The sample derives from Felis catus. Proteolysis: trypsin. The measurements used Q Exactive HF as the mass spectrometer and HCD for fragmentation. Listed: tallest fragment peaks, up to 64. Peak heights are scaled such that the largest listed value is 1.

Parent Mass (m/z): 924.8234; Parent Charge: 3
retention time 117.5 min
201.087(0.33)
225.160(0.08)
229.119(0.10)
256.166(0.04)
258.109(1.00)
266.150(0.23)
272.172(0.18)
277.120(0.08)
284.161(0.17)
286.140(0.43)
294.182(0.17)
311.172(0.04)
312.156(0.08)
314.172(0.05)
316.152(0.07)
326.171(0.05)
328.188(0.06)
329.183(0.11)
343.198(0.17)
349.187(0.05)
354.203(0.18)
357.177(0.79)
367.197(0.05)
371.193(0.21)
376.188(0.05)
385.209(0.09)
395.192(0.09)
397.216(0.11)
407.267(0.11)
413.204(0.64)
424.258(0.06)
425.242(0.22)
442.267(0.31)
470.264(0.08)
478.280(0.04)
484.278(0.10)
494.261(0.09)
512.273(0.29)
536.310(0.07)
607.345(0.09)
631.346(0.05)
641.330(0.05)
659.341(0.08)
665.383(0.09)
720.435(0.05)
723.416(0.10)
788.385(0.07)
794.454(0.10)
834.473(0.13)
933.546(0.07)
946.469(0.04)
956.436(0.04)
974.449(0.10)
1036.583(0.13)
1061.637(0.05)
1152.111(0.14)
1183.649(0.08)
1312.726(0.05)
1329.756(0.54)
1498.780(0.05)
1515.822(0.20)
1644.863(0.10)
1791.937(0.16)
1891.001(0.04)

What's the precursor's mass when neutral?
The expression (m/z − 1.00728) × 3 evaluates to 2771.448 Da.

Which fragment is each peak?
258.109 -> int GEA | 266.150 -> int PSV-H2O | 284.161 -> int PSV | 286.140 -> b3 | 294.182 -> y2 | 314.172 -> int EAI | 316.152 -> int SVE | 328.188 -> int VEV | 329.183 -> a4 | 357.177 -> b4 | 371.193 -> int GEAI | 376.188 -> int EVF | 407.267 -> y3 | 413.204 -> int PSVE | 442.267 -> a5 | 470.264 -> b5 | 512.273 -> int PSVEV | 536.310 -> y4 | 607.345 -> y5 | 659.341 -> int PSVEVF | 665.383 -> y12^2 | 720.435 -> y6 | 834.473 -> y7 | 933.546 -> y8 | 1061.637 -> y9 | 1152.111 -> y21^2 | 1312.726 -> y12-NH3 | 1329.756 -> y12 | 1515.822 -> y14 | 1644.863 -> y15 | 1791.937 -> y16 | 1891.001 -> y17

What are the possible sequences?
VGEAIPSVEVFEGEPGNKVNLAELFK
How sure: near certain

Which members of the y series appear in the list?
y2, y3, y4, y5, y6, y7, y8, y9, y12, y14, y15, y16, y17 and y21.

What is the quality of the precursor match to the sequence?
Computed m/z 924.8200, giving +3.7 ppm error.

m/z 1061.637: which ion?
m/z 1061.637 is y9: the last 9 residues (KVNLAELFK), charge 1+.